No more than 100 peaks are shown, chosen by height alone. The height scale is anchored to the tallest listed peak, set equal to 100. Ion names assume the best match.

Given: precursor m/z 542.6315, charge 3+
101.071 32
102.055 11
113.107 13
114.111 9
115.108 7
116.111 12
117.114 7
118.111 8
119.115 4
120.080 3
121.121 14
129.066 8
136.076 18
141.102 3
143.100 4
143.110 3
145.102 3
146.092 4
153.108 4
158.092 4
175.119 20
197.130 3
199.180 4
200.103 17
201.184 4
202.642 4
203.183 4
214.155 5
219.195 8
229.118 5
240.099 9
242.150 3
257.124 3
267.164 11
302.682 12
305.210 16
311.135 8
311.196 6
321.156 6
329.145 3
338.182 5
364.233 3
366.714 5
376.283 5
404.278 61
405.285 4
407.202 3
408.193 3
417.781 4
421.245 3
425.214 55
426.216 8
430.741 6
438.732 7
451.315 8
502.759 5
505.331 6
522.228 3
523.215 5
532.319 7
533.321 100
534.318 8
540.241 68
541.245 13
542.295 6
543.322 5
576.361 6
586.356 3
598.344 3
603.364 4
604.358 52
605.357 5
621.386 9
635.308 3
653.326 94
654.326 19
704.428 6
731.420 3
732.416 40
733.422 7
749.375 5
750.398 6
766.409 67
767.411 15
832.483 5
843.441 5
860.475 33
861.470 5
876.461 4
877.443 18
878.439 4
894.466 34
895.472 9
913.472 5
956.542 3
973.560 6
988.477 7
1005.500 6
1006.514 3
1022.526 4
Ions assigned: 175.12 y(1)+ +R | 338.18 y(2)+ +Y | 425.21 y(3)+ +S | 540.24 y(4)+ +D | 653.33 y(5)+ +I | 766.41 y(6)+ +L | 894.47 y(7)+ +Q | 1022.53 y(8)+ +Q | 404.28 b(1)+ +[iTRAQ8plex]-V | 533.32 b(2)+ +E | 604.36 b(3)+ +A | 732.42 b(4)+ +Q | 860.48 b(5)+ +Q | 973.56 b(6)+ +L | 158.09 y(1)-NH3+ | 321.16 y(2)-NH3+ | 407.20 y(3)-H2O+ | 522.23 y(4)-H2O+ | 523.22 y(4)-NH3+ | 635.31 y(5)-H2O+ | 749.38 y(6)-NH3+ | 876.46 y(7)-H2O+ | 877.44 y(7)-NH3+ | 438.73 y(7)-H2O++ | 1005.50 y(8)-NH3+ | 502.76 y(8)-H2O++ | 956.54 b(6)-NH3+ | 376.28 a(1)+ | 505.33 a(2)+ | 576.36 a(3)+ | 704.43 a(4)+ | 832.48 a(5)+ | 200.10 internal AQ | 214.16 internal QL-CO | 229.12 internal ID | 242.15 internal QL | 257.12 internal QQ | 311.14 internal EAQ-H2O | 329.15 internal EAQ | 101.07 imm(Q) | 102.06 imm(E) | 136.08 imm(Y) | 305.21 intact tag | 113.11 tag reporter | 114.11 tag reporter | 115.11 tag reporter | 116.11 tag reporter | 117.11 tag reporter | 118.11 tag reporter | 119.12 tag reporter | 121.12 tag reporter | 405.29 b(1)+ isotope | 426.22 y(3)+ isotope | 541.25 y(4)+ isotope | 605.36 b(3)+ isotope | 654.33 y(5)+ isotope | 733.42 b(4)+ isotope | 767.41 y(6)+ isotope | 878.44 y(7)-NH3+ isotope | 895.47 y(7)+ isotope
Interpretation: [iTRAQ8plex]-VEAQQLIDSYR [0.99]
PTMs: an iTRAQ 8-plex tag on the N-terminus
Formula: C64[13C]7H116N19[15N]O23
Calculated monoisotopic mass: 1624.8727 Da
Backbone bonds with an ion: 10 of 10
Protein: V-type proton ATPase subunit G (PHATR_44050, B5Y573)
Protein positions: 38-48
Neutral mass: 1624.873 Da
Order not fixed by the main ion series: none

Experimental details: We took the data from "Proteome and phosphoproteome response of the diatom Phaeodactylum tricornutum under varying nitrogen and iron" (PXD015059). The biological material was derived from Phaeodactylum tricornutum. The sample: material: cells. Cleaved with trypsin. Instrument used: LTQ Orbitrap Velos.